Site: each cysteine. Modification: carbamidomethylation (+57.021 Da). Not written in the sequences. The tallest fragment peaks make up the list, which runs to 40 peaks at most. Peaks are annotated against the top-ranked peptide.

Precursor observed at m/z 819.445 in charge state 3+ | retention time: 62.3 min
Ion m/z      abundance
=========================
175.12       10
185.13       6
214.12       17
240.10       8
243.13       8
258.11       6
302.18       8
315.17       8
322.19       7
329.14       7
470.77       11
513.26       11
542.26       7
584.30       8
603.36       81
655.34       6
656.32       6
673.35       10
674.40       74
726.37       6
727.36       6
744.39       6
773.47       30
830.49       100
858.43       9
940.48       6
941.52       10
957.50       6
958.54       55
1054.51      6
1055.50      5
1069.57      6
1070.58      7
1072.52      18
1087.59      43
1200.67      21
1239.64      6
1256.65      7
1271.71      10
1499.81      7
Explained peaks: y8 at 830.49; y5 at 603.36; y6 at 674.40; y9 at 958.54; y10 at 1087.59; y7 at 773.47; y11 at 1200.67; b11 at 1072.52; b2 at 214.12; y9-NH3 at 941.52; y1 at 175.12; y12 at 1271.71; b7 at 673.35; b9 at 858.43; int EQ-H2O at 240.10; b3 at 315.17; y5^2 at 302.18; int LE at 243.13; y10-H2O isotope at 1070.58; b6-H2O at 542.26; y2 at 322.19; y14 at 1499.81; b13 at 1256.65; int NVD at 329.14; b8 at 744.39; b10-NH3 at 940.48; b10 at 957.50; b8-H2O at 726.37; int AL at 185.13; int EQ at 258.11; b7-NH3 at 656.32; b8-NH3 at 727.36; b7-H2O at 655.34; b11-H2O at 1054.51; y10-H2O at 1069.57; b11-NH3 at 1055.50
Candidates:
#1 VNTSSALANVDLALEQGVAPALFR: 0.99
Mods: none; Molecular formula: C108H178N30O35; Theoretical neutral mass: 2455.3071 Da; Intensity explained: 95%; Backbone bonds with an ion: 17 of 23; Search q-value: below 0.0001; Protein match: Ras GTPase-activating-like protein IQGAP1 (IQGAP1, A0A8C0RAA7); Precursor neutral mass: 2455.313 Da; Order taken from the database: V1-N2, S4-L7, P20-L22

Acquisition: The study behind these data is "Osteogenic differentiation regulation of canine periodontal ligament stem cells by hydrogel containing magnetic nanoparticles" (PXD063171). The sample was prepared from Canis lupus lupus. Proteolysis was carried out with trypsin. Instrument for these spectra: Q Exactive.